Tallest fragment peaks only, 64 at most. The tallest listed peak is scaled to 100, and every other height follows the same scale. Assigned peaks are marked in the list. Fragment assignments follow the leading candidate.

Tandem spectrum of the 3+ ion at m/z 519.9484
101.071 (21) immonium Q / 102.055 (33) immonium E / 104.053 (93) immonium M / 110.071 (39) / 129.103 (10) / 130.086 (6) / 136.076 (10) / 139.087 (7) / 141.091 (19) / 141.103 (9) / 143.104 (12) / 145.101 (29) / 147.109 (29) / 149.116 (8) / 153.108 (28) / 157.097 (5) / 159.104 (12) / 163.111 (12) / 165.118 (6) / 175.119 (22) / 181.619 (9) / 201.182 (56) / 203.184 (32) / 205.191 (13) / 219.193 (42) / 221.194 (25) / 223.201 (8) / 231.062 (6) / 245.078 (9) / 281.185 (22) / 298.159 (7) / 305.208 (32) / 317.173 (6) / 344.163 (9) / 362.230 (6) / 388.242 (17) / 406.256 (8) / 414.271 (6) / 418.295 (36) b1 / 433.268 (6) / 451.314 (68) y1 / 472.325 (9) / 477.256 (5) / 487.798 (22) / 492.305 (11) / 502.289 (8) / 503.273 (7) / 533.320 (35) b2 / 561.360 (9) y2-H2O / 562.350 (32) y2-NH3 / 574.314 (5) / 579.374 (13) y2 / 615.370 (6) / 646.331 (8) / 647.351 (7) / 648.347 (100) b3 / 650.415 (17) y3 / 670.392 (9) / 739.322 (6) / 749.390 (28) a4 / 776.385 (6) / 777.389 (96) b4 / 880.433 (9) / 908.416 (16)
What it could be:
* [iTRAQ8plex]-LDDEMAQK[iTRAQ8plex]	0.99
Modifications: an iTRAQ 8-plex tag on the N-terminus and an iTRAQ 8-plex tag on K8
Formula: C52[13C]14H112N16[15N]2O22S
Calculated monoisotopic mass: 1556.8330 Da
Precursor mass error: -6.2 ppm
Share of listed intensity explained: 45%

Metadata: The sample was obtained from Capra hircus. Digestion: trypsin. Mass spectrometer: Q Exactive HF.